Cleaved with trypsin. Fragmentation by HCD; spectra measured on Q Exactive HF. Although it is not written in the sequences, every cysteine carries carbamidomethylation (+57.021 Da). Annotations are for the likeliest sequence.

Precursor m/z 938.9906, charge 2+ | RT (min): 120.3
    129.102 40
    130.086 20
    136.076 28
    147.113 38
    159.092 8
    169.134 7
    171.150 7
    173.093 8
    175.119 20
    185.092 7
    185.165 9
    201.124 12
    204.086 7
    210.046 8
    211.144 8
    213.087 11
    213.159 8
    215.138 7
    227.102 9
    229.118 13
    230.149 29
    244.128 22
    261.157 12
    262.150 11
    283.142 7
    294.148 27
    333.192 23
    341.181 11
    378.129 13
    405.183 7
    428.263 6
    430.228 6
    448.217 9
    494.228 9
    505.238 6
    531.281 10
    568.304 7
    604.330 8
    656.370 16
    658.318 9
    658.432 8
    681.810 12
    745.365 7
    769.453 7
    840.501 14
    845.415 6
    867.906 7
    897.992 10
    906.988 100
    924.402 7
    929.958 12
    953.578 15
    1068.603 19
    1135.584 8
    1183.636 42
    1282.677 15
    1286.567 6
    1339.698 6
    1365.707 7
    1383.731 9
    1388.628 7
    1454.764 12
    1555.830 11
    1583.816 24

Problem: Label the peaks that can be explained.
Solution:
147.113  y1 +K
294.148  y2 +M(ox)
494.228  y4 +AE
924.402  y8
428.263  b4
656.370  b6 +LD
769.453  b7 +L
840.501  b8 +A
953.578  b9 +I
1068.603  b10 +D
1183.636  b11 +D
1282.677  b12 +V
1383.731  b13 +T
1454.764  b14 +A
1583.816  b15 +E
129.102  y1-H2O
130.086  y1-NH3
230.149  y2-CH4SO
405.183  y3-H2O
430.228  y4-CH4SO
845.415  y15-NH3^2
1555.830  a15
906.988  precursor-CH4SO^2

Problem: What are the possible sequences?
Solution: GITRLDLAIDDVTAEM(ox)K, 0.99

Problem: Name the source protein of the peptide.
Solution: VWFA domain-containing protein (CELE_T19D12.4, O76836, Caenorhabditis elegans), residues 656 to 672.

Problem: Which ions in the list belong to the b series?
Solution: b4, b6, b7, b8, b9, b10, b11, b12, b13, b14 and b15.

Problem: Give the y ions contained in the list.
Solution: y1, y2, y4 and y8.